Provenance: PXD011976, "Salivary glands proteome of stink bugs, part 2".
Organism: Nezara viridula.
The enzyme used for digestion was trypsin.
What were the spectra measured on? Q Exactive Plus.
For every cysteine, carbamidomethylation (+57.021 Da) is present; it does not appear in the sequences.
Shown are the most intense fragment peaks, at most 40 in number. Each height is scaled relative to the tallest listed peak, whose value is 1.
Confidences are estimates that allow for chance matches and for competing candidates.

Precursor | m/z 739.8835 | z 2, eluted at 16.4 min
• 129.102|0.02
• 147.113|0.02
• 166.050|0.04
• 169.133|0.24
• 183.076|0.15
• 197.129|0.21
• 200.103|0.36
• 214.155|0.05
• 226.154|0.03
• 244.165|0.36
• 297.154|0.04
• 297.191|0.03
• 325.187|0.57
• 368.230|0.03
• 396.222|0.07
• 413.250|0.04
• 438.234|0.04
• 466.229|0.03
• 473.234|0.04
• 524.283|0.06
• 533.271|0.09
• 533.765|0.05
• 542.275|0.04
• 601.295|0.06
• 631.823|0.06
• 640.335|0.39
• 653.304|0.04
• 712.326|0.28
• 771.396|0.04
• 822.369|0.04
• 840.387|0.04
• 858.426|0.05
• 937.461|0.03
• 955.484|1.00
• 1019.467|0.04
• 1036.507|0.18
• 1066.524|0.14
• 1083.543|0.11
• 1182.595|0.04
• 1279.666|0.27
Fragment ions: 147.113: y1 | 244.165: y2 | 473.234: y4 | 601.295: y5 | 771.396: y7 | 858.426: y8 | 955.484: y9 | 1083.543: y10 | 542.275: y10 2+ | 1279.666: y12 | 640.335: y12 2+ | 200.103: b2 | 297.154: b3 | 396.222: b4 | 524.283: b5 | 129.102: y1-H2O | 226.154: y2-H2O | 1066.524: y10-NH3 | 533.271: y10-H2O 2+ | 533.765: y10-NH3 2+ | 631.823: y12-NH3 2+ | 183.076: b2-NH3 | 368.230: a4 | 169.133: PV-CO internal | 197.129: PV internal | 325.187: QPV internal
Candidates, best first: {"AQPVQPSGIQNDPK": "99%"}
Precursor error: -0.0 ppm; Intensity explained: 83%; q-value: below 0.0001; Protein match: EF-hand domain-containing protein (NEZAVI_LOCUS2724, A0A9P0EBB8); Residues: 565-578; Species: Nezara viridula